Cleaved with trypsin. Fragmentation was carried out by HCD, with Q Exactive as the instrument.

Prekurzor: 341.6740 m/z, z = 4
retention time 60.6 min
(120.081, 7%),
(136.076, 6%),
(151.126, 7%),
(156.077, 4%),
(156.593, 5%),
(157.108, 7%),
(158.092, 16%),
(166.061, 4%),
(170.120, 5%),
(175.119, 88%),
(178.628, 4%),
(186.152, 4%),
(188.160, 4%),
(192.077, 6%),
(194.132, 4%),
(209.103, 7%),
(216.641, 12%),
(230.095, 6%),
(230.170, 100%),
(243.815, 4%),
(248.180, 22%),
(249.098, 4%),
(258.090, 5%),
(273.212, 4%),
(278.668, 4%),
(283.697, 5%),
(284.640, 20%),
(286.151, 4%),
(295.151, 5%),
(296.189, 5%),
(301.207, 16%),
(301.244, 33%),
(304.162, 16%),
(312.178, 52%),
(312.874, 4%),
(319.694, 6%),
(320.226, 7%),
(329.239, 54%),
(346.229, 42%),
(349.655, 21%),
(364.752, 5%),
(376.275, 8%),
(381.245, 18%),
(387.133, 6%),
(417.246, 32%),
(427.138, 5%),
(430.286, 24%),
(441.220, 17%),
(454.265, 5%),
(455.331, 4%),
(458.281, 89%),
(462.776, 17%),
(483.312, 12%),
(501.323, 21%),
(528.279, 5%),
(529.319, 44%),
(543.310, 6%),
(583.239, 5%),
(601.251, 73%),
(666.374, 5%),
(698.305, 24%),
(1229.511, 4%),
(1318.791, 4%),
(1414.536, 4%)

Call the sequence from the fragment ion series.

The precursor at m/z 341.6740 with charge 4+ has a neutral mass of 1362.667 Da.

Here is the y series, read from the C-terminus and starting from water plus a proton (19.018):
y1 175.119: +156.101 = R
y2 312.178: +137.059 = H
y3 441.220: +129.042 = E
y4 601.251: +160.031 = C(+57.02)
y5 698.305: +97.054 = P
From the end of the y ladder to the whole peptide (MH+): 665.37 = residues not identified by this step

b ladder (N-terminus first), start = proton (1.007):
b1 329.239: +328.232 = V with the terminal +229.16
b2 458.281: +129.042 = E
b3 529.319: +71.038 = A
b4 666.374: +137.055 = H

matched_peptide = [TMT6plex]-VEAHPC[Carbamidomethyl]EHR; calculated_mass = 1362.667 Da.

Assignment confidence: 99%
Ion assignments:
mz,ion
230.170,cleaved tag
458.281,b2
175.119,y1
601.251,y4
329.239,b1
312.178,y2
529.319,b3
301.244,a1
430.286,a2
698.305,y5
501.323,a3
349.655,y5++
441.220,y3
158.092,y1-NH3
209.103,int(AH)
157.108,y1-H2O
387.133,int(PC[Carbamidomethyl]E)
230.095,int(PC[Carbamidomethyl]-CO)
666.374,b4
258.090,int(PC[Carbamidomethyl])
295.151,y2-NH3
156.593,y2++
583.239,y4-H2O
427.138,int(C[Carbamidomethyl]EH)